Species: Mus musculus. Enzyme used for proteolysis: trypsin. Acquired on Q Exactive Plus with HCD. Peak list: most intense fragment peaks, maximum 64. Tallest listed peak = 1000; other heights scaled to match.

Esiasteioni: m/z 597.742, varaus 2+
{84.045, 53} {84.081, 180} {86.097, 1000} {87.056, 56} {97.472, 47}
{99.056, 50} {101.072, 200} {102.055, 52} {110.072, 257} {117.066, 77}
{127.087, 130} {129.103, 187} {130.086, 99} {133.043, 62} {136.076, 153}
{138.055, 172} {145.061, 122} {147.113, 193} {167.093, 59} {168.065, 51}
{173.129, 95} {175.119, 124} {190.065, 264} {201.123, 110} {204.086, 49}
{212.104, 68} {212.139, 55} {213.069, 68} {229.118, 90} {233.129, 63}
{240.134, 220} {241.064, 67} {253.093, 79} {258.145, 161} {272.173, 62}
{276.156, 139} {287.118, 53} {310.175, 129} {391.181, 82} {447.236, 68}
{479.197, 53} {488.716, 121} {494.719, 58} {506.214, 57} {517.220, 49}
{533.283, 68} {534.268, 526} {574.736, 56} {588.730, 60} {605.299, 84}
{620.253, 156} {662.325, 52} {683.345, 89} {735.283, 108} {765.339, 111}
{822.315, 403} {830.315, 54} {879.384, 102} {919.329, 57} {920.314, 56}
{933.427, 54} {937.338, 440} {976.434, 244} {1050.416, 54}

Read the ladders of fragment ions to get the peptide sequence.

The 2+ precursor at m/z 597.742 corresponds to a neutral mass of 1193.469 Da.

y series from the C-terminal end, starting value H2O + H+ (19.018):
y1 147.113: +128.095 = K
y2 276.156: +129.043 = E
y3 391.181: +115.025 = D
y4 506.214: +115.033 = D
y5 620.253: +114.039 = N
y6 735.283: +115.030 = D
y7 822.315: +87.032 = S
y8 937.338: +115.023 = D
y9 1050.416: +113.078 = L/I
Final y -> MH+: 144.06 = a gap (could be G + S, in either order)

The b-ion series, read from the N-terminus, with a start of 1.007 (one proton):
b2 145.061: +144.054 = a gap (could be G + S, in either order)
b3 258.145: +113.084 = L/I
b(n) 919.329: +661.184 = a gap of unknown composition
How far from the last b ion to MH+ minus water? 257.14 = a gap (could be E + K, or R + T, in either order)

Putting the steps together: (144.054 Da)LDSDNDDEK. This is not a full sequence. I and L are not distinguished.

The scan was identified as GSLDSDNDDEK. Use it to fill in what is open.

The gap of 144.054 is GS, calculated 144.053.
Whole peptide: calculated 1193.468 Da, measured 1193.469.

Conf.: 99%
Peaks accounted for: imm. L/I at 86.097, y(8)+ at 937.338, y(7)+ at 822.315, b(3)-H2O+ at 240.134, y(1)+ at 147.113, y(1)-H2O+ at 129.103, imm. K-NH3 at 84.081, b(3)+ at 258.145, y(5)+ at 620.253, y(2)+ at 276.156, b(2)+ at 145.061, SL internal at 201.123, y(6)+ at 735.283, y(1)-NH3+ at 130.086, SL-CO internal at 173.129, LD internal at 229.118, y(3)+ at 391.181, a(2)+ at 117.066, p-H2O++ at 588.730, y(4)+ at 506.214, b(9)+ at 919.329, imm. N at 87.056, y(8)-NH3+ at 920.314, y(9)+ at 1050.416, imm. E-H2O at 84.045, imm. E at 102.055